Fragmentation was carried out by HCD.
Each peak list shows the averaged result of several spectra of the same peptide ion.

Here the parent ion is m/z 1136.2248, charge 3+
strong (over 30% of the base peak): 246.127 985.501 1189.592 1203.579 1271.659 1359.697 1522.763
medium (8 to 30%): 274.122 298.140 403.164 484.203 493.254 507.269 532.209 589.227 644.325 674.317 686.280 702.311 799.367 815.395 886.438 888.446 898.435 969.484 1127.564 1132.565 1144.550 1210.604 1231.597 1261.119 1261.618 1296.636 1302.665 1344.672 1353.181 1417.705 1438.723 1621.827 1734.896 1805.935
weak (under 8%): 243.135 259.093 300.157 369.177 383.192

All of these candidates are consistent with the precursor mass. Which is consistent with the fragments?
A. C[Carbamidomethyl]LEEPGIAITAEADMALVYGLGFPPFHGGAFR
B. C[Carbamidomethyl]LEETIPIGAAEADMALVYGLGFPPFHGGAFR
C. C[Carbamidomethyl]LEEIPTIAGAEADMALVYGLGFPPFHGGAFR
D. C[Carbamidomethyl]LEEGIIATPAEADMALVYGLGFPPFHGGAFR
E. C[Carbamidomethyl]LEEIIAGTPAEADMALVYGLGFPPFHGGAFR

Result: D, C[Carbamidomethyl]LEEGIIATPAEADMALVYGLGFPPFHGGAFR. In terms of matched b and y ions, the counts are 18 for A, 16 for B, 16 for C, 24 for D and 19 for E.

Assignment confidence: 99%
Assigned peaks: int LE at 243.14, a_2 at 246.13, int EE at 259.09, b_2 at 274.12, int PAE at 298.14, int EGI at 300.16, int PAEA at 369.18, b_3 at 403.16, int PAEAD at 484.20, y_9^2 at 493.25, y_5 at 507.27, b_4 at 532.21, b_5 at 589.23, y_6 at 644.33, a_6 at 674.32, b_6 at 702.31, b_7 at 815.40, b_8 at 886.44, y_8 at 888.45, y_9 at 985.50, y_10 at 1132.57, y_11 at 1189.59, y_23^2 at 1210.60, y_24^2 at 1261.12, y_24^2 isotope at 1261.62, y_25^2 at 1296.64, y_12 at 1302.67, y_26-17^2 at 1344.67, y_26^2 at 1353.18, y_13 at 1359.70, y_14 at 1522.76, y_15 at 1621.83, y_16 at 1734.90, y_17 at 1805.94